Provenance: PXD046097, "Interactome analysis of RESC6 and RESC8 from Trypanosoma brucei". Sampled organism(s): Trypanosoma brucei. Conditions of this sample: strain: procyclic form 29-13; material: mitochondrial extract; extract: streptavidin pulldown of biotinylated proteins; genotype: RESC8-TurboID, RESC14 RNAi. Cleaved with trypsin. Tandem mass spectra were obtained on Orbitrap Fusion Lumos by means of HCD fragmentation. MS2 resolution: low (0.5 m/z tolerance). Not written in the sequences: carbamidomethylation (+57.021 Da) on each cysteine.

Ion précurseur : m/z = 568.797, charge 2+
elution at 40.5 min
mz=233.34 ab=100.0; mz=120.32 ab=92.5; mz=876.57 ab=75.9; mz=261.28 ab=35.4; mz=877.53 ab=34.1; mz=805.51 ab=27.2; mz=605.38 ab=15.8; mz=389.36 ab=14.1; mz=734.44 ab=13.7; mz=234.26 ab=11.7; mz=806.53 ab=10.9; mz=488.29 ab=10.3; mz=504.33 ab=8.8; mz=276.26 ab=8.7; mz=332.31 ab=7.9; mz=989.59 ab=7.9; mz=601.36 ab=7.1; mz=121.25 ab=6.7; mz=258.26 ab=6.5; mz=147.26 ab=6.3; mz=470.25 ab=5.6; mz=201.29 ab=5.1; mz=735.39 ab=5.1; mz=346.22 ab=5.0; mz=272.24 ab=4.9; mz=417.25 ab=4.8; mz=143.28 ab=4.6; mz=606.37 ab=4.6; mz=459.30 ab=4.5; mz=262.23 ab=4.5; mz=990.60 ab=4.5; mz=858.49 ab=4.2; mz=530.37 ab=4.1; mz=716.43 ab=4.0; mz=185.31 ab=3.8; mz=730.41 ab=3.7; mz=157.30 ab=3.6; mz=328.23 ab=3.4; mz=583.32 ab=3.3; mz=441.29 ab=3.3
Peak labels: y1 at 147.26 | y2 at 276.26 | y3 at 389.36 | y4 at 504.33 | y5 at 605.38 | y6 at 734.44 | y7 at 805.51 | y8 at 876.57 | y9 at 989.59 | b2 at 261.28 | b3 at 332.31 | b9 at 990.60 | y2-H2O at 258.26 | y6-H2O at 716.43 | y8-H2O at 858.49 | b7-H2O at 730.41 | a2 at 233.34 | y5 13C at 606.37 | y6 13C at 735.39 | y7 13C at 806.53 | y8 13C at 877.53
ID: FLAAETDLEK
Confidence: 0.99
Modifications: none; Bonds covered: 9 of 9; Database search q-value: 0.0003; Organism: Trypanosoma brucei; Stretches of unproven order: none